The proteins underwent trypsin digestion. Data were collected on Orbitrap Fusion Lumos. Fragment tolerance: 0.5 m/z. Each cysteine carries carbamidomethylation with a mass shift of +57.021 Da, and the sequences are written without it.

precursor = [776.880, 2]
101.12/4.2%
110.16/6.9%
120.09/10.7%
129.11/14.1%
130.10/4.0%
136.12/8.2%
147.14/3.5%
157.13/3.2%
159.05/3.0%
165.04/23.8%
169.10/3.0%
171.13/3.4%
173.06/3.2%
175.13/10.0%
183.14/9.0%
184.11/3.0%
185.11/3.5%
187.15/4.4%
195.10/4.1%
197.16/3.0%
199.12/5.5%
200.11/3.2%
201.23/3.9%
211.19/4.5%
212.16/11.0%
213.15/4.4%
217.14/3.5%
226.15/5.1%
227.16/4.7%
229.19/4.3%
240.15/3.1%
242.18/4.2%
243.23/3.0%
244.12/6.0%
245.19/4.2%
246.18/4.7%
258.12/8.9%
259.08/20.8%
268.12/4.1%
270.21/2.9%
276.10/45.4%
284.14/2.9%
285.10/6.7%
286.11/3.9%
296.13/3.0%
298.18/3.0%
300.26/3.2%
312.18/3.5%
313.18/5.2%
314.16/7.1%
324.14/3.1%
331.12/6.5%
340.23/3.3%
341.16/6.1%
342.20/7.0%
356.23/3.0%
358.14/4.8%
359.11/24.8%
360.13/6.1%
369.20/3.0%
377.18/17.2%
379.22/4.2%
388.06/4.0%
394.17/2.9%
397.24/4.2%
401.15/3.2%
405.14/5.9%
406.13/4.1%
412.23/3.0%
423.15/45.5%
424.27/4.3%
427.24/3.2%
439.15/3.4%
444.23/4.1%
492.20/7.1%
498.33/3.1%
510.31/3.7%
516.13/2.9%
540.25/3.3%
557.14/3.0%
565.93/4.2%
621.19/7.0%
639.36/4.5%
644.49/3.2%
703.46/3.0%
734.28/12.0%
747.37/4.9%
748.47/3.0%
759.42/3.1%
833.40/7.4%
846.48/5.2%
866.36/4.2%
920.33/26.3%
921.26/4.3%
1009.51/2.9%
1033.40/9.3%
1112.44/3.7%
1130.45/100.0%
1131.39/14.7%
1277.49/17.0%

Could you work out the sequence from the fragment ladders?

The precursor ion at m/z 776.880 carries charge 2+, so its neutral mass is 1551.745 Da.

Start at 19.018 (water plus a proton) and follow the y series from the C-terminus:
y1 175.13: +156.11 = R
y2 246.18: +71.05 = A
y3 377.18: +131.00 = M
y5 621.19: +244.01 = possibly D + E, or F + P, or L/I + M, or M(+15.99) + P
y6 734.28: +113.09 = L/I
y7 833.40: +99.12 = V
y8 920.33: +86.93 = S
y9 1033.40: +113.07 = L/I
y10 1130.45: +97.05 = P
y11 1277.49: +147.04 = F
From the last y ion to the intact peptide (MH+): 275.26 = possibly C(+57.02) + D, or F + K/Q, or K/Q + M(+15.99)

b ladder, read from the N-terminal end, beginning with a proton (1.007):
b2 276.10: +275.09 = possibly C(+57.02) + D, or F + K/Q, or K/Q + M(+15.99)
b3 423.15: +147.05 = F

Putting the steps together: <gap 275.09>FPLSVL<gap 244.01>MAR. This is not a full sequence. L = Leu or Ile.

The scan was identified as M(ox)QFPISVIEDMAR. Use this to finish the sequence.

275.09 = M(ox)Q (calculated 275.094)
244.01 = ED (calculated 244.070)
Peptide mass: 1551.743 Da (calculated).

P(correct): 0.99
Marked peaks: y1-H2O 157.13, y1 175.13, y2 246.18, b2-H2O 258.12, b2-NH3 259.08, b2 276.10, y3-H2O 359.11, y3 377.18, b3-H2O 405.14, b3 423.15, b3 iso1 424.27, y5 621.19, y6 734.28, y7 833.40, y8 920.33, y8 iso1 921.26, y9 1033.40, y10-H2O 1112.44, y10 1130.45, y10 iso1 1131.39, y11 1277.49